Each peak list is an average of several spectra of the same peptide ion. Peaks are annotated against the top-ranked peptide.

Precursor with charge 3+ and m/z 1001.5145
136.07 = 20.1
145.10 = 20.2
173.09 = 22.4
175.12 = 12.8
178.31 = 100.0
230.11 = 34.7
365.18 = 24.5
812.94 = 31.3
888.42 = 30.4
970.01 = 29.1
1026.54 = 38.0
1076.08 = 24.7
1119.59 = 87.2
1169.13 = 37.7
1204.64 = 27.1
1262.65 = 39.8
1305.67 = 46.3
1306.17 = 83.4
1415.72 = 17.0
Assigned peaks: 175.12 (y1 +R); 888.42 (y10); 812.94 (y17(2+)); 970.01 (y20(2+) +AQD); 1026.54 (y21(2+) +L); 1076.08 (y22(2+) +V); 1119.59 (y23(2+) +S); 1169.13 (y24(2+) +V); 1204.64 (y25(2+) +A); 1305.67 (y27(2+) +SD); 1415.72 (y29(2+) +GY); 173.09 (b2 +TA); 230.11 (b3 +G); 145.10 (a2); 136.07 (Y immonium); 1306.17 (y27(2+) isotope)
Suggested sequence: TAGYSDAVSVLAQDRPSLAIVSGQGGAAGQR
Certainty: 0.90
Modifications: none; Molecular formula: C126H208N40O45; Source protein: Multifunctional conjugation protein TraI (traI, P14565); Species: Escherichia coli; Residues the ladder does not order: T1-A2, S5-D6, A12-D14, R15-V21, S22-Q30

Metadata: The analysed material came from Escherichia coli. Fragmentation by HCD.